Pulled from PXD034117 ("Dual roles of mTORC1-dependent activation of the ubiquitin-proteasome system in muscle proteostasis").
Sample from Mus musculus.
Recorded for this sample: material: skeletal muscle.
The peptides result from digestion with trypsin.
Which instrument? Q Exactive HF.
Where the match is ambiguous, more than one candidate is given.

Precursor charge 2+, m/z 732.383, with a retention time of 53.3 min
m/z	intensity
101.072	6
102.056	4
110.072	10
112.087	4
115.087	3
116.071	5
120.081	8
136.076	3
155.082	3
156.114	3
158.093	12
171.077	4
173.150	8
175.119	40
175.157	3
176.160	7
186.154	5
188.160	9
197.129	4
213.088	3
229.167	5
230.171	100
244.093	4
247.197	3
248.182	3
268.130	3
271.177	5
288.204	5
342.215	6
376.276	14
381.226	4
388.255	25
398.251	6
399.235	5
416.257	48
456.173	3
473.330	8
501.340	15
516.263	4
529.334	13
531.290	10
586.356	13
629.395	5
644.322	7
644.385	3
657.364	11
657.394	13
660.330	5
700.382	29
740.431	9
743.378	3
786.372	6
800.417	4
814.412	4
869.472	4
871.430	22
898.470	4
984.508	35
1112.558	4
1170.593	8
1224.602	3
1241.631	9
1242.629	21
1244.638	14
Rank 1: [TMT6plex]-WIGAM[Oxidation]EDQLR (confident, 99%)
Calculated monoisotopic mass: 1462.7441 Da
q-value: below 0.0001
Source protein: Spectrin beta chain, erythrocytic (Sptb, P15508)
Position in protein: 1386-1395
Order not shown by the fragments: W1-I2, D7-Q8
Fragment matches:
101.072	6	imm. Q
102.056	4	imm. E
110.072	10	?
112.087	4	imm. R-NH3
115.087	3	?
116.071	5	?
120.081	8	?
136.076	3	?
155.082	3	?
156.114	3	?
158.093	12	y1-NH3
171.077	4	?
173.150	8	?
175.119	40	y1
175.157	3	?
176.160	7	?
186.154	5	?
188.160	9	?
197.129	4	?
213.088	3	?
229.167	5	?
230.171	100	whole tag
244.093	4	?
247.197	3	?
248.182	3	?
268.130	3	?
271.177	5	y2-NH3
288.204	5	y2
342.215	6	?
376.276	14	?
381.226	4	?
388.255	25	a1
398.251	6	y3-H2O
399.235	5	y3-NH3
416.257	48	?
456.173	3	?
473.330	8	?
501.340	15	a2
516.263	4	?
529.334	13	b2
531.290	10	y4
586.356	13	b3
629.395	5	a4
644.322	7	?
644.385	3	?
657.364	11	?
657.394	13	b4
660.330	5	y5
700.382	29	prec-CH4SO(2+)
740.431	9	b5-CH4SO
743.378	3	?
786.372	6	?
800.417	4	?
814.412	4	y7-CH4SO
869.472	4	b6-CH4SO
871.430	22	y8-CH4SO
898.470	4	?
984.508	35	y9-CH4SO
1112.558	4	b8-CH4SO
1170.593	8	?
1224.602	3	?
1241.631	9	?
1242.629	21	?
1244.638	14	?